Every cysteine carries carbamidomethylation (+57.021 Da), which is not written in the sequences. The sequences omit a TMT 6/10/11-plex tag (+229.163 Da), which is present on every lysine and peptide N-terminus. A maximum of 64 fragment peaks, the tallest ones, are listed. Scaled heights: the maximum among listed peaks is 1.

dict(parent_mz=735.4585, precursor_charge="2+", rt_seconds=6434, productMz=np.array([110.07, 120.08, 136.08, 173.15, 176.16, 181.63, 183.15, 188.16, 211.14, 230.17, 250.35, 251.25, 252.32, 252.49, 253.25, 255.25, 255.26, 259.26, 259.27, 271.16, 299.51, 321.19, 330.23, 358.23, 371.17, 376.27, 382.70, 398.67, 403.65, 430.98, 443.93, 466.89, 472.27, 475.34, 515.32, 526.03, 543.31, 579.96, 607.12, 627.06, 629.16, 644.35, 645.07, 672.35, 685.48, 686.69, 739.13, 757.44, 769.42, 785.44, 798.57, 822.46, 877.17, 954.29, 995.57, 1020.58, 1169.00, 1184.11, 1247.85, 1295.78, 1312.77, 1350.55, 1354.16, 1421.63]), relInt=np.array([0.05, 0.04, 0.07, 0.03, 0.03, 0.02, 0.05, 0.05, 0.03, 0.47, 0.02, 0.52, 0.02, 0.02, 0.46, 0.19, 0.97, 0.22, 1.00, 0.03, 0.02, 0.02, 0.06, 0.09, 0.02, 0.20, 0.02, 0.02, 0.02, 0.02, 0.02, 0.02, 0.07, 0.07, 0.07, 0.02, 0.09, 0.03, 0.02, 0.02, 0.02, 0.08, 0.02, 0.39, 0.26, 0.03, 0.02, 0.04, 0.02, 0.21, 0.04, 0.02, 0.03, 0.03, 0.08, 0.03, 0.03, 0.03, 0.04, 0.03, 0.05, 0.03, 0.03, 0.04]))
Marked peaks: 230.17 = whole tag, 330.23 = a1, 358.23 = b1, 376.27 = y1, 472.27 = b2, 475.34 = y2, 515.32 = a3, 543.31 = b3, 644.35 = a4, 672.35 = b4, 685.48 = y4, 757.44 = a5, 785.44 = b5, 798.57 = y5, 995.57 = b7
Rank 1: QNAELPLVK
Reliability: 99%
PTMs: only the fixed ones
Elemental formula: C61[13C]8H118N14[15N]2O18
Theoretical neutral mass: 1468.9019 Da
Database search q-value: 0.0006
From protein: Elongation factor 1 alpha-like protein (MGAL_10B005980, A0A8B6H473)
Measured neutral mass: 1468.902 Da
Order not fixed by the main ion series: P6-L7

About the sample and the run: Sample origin: Mytilus galloprovincialis. Conditions of this sample: run type: fraction series; material: hemocytes; tmt mix: 5 control and 5 Vibrio splendidus infected pools; fraction: high pH fraction 5. Protease used: trypsin. Instrument: LTQ Orbitrap Elite.